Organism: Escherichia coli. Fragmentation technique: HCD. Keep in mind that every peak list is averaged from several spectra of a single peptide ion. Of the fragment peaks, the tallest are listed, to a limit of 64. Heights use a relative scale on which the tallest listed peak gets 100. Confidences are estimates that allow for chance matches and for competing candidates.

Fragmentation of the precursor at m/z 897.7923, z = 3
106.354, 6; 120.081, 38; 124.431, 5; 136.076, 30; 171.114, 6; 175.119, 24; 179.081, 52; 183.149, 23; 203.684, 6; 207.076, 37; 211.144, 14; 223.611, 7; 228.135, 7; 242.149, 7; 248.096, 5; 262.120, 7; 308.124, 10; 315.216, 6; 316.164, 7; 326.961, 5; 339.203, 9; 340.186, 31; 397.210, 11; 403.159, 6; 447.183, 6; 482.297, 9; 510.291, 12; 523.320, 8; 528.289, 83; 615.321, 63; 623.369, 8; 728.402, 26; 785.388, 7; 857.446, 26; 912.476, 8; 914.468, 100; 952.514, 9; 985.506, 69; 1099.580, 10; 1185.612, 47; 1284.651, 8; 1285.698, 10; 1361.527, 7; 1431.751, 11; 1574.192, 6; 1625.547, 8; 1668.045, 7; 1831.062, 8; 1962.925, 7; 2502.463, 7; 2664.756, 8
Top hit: YTPLE[Carboxy]GLINSQFVSIAGEISPQQR
Confidence: 90%
Modified residues: carboxylation on E5
Calculated mass: 2690.3552 Da
Matched intensity: 61%
Bonds covered: 9 of 23
Residues whose order the peaks leave open: Y1-Q11, F12-V13, S14-I15, P21-Q23
Peak labels:
| m/z | ion |
|---|---|
| 120.081 | Imm-F |
| 136.076 | Imm-Y |
| 171.114 | int GL |
| 175.119 | y1 |
| 183.149 | int PL-CO |
| 211.144 | int PL |
| 228.135 | int IN |
| 242.149 | int IAG |
| 528.289 | y4 |
| 615.321 | y5 |
| 728.402 | y6 |
| 857.446 | y7 |
| 914.468 | y8 |
| 985.506 | y9 |
| 1185.612 | y11 |
| 1431.751 | y13 |